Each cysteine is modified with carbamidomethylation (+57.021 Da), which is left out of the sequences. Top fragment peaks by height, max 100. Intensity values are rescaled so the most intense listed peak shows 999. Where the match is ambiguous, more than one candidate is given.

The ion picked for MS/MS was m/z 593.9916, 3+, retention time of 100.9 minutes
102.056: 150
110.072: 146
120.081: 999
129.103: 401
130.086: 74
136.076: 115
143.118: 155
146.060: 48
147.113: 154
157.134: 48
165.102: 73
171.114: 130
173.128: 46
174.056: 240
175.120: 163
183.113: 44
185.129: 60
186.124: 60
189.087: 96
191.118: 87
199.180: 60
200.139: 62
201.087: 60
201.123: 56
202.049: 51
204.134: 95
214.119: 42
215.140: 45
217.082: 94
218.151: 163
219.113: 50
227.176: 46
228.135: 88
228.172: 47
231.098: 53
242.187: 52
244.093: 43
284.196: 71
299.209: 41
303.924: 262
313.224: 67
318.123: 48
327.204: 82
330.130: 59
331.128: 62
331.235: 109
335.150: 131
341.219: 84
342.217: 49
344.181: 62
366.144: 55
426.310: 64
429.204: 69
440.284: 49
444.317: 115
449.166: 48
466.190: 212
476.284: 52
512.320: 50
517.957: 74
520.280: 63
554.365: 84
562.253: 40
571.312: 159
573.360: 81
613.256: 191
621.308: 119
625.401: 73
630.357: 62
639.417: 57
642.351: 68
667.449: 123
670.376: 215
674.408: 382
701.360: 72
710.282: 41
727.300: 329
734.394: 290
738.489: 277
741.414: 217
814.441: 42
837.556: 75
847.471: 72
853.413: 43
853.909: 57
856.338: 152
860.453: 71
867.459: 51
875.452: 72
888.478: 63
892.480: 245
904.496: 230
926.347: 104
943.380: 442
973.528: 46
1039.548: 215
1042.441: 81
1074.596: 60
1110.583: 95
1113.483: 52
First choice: LKAEEVAFW[Dioxidation]TELLAK
Confidence: 0.90
Explained intensity: 39%
Bond coverage: 12 of 14
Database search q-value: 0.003
Measured neutral mass: 1778.953 Da
Order taken from the database: L1-K2
Peak annotations: 147.113 (y1) | 218.151 (y2) | 331.235 (y3) | 444.317 (y4) | 573.360 (y5) | 674.408 (y6) | 892.480 (y7) | 1039.548 (y8) | 520.280 (y8^2+) | 1110.583 (y9) | 242.187 (b2) | 313.224 (b3) | 571.312 (b5) | 670.376 (b6) | 741.414 (b7) | 888.478 (b8) | 129.103 (y1-H2O) | 130.086 (y1-NH3) | 200.139 (y2-H2O) | 201.123 (y2-NH3) | 426.310 (y4-H2O) | 875.452 (y7-NH3) | 330.130 (int AEE) | 344.181 (int TEL) | 449.166 (int W[Dioxidation]TE) | 562.253 (int W[Dioxidation]TEL) | 102.056 (imm. E) | 120.081 (imm. F)

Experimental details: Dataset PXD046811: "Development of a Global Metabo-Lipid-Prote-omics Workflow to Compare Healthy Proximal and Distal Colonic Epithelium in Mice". Sample species: Mus musculus. Experimental condition: genotype: wild type; health: healthy. Digestion was done with trypsin. The spectra come from Q Exactive HF-X, and fragmentation was by HCD.